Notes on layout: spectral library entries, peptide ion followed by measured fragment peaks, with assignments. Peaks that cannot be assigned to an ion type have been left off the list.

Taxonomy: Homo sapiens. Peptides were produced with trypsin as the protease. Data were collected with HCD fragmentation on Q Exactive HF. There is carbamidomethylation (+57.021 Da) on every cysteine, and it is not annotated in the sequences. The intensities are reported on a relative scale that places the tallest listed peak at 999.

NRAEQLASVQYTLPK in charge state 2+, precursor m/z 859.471
129.102 316 y_1-H2O
129.113 29 immonium R
130.087 74 y_1-NH3
136.076 143 immonium Y
147.113 135 y_1
200.140 30 int(VQ-CO)
226.155 141 y_2-H2O
228.135 59 int(VQ)
244.166 999 y_2
254.126 27 b_2-NH3
292.129 28 int(QY)
315.169 54 int(SVQ)
357.251 114 y_3
375.167 98 int(QYT-H2O)
392.209 28 b_7²⁺
393.178 27 int(QYT)
426.719 60 b_8-H2O²⁺
435.727 42 b_8²⁺
458.300 36 y_4
471.233 40 b_4
476.256 119 b_9-H2O²⁺
485.262 38 b_9²⁺
540.280 32 b_10-H2O²⁺
549.290 71 b_10²⁺
599.291 52 b_5
621.366 27 y_5
630.823 69 b_11²⁺
672.345 84 b_12-H2O²⁺
681.337 79 b_12²⁺
688.870 100 y_12²⁺
712.377 67 b_6
729.370 29 b_13-NH3²⁺
737.883 30 b_13²⁺
749.420 24 y_6
777.396 31 b_14-H2O²⁺
783.412 166 b_7
842.448 84 a_8
850.449 68 p-H2O²⁺
850.955 143 p-NH3²⁺
870.441 113 b_8
935.530 36 y_8
941.517 53 a_9
952.486 45 b_9-NH3
969.512 277 b_9
1006.553 29 y_9
1069.577 30 a_10
1097.567 234 b_10
1232.645 38 a_11
1260.630 88 b_11
1343.663 89 b_12-H2O
1361.684 185 b_12
1430.760 89 y_13-NH3
1446.778 338 a_13
1474.769 743 b_13
Chance of being right: 99%